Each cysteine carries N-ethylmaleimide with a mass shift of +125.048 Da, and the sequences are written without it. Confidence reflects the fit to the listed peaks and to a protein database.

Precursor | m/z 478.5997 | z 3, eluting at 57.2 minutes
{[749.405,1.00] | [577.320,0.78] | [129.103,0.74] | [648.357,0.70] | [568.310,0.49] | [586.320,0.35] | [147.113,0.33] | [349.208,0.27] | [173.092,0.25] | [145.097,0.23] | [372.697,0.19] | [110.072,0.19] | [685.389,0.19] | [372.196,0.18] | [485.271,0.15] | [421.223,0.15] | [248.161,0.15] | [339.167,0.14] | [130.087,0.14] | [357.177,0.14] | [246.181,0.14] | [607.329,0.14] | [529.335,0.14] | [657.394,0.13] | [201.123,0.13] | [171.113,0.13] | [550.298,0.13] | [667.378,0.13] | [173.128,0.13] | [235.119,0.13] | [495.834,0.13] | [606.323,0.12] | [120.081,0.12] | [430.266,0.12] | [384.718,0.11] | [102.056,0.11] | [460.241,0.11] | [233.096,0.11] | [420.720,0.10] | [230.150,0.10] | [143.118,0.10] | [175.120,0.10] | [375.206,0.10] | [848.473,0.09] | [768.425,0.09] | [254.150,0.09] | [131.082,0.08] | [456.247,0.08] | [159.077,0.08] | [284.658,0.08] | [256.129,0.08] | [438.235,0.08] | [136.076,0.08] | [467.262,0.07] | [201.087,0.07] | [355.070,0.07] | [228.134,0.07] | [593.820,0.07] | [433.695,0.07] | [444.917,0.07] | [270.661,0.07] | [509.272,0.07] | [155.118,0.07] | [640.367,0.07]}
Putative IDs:
- KTPSATVTAVETTK | 0.99
Modifications: none
Elemental formula: C61H108N16O23
Mass error: -0.0 ppm
Explained intensity: 71%
Bond coverage: 9 of 13
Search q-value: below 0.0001
Source protein: Zinc finger protein su(Hw) (su(Hw), P08970)
Residues: 107-120
Precursor neutral mass: 1432.777 Da
Stretches of unproven order: K1-T2, P3-A5, V10-E11
Ion assignments: 147.113 is y1, 248.161 is y2, 349.208 is y3, 577.320 is y5, 648.357 is y6, 749.405 is y7, 375.206 is y7²⁺, 848.473 is y8, 230.150 is b2, 485.271 is b5, 586.320 is b6, 685.389 is b7, 593.820 is b12²⁺, 129.103 is y1-H2O, 130.087 is y1-NH3, 460.241 is y4-H2O, 467.262 is b5-H2O, 568.310 is b6-H2O, 284.658 is b6-H2O²⁺, 667.378 is b7-H2O, 768.425 is b8-H2O, 384.718 is b8-H2O²⁺, 657.394 is a7, 131.082 is internal SA-CO, 143.118 is internal AV-CO, 145.097 is internal AT-CO, 159.077 is internal SA, 171.113 is internal AV, 173.092 is internal AT, 173.128 is internal TV-CO, 201.123 is internal TV, 256.129 is internal PSA, 357.177 is internal TPSA, 456.247 is internal PSATV, 102.056 is Imm-E

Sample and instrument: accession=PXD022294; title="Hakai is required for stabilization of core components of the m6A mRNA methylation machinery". The biological source of the sample is Drosophila melanogaster. Recorded for this sample: strain: S2R+; material: cells; genotype: control knockdown (lacZ dsRNA). The protease used was trypsin. Tandem mass spectra were obtained on Q Exactive Plus by means of HCD fragmentation.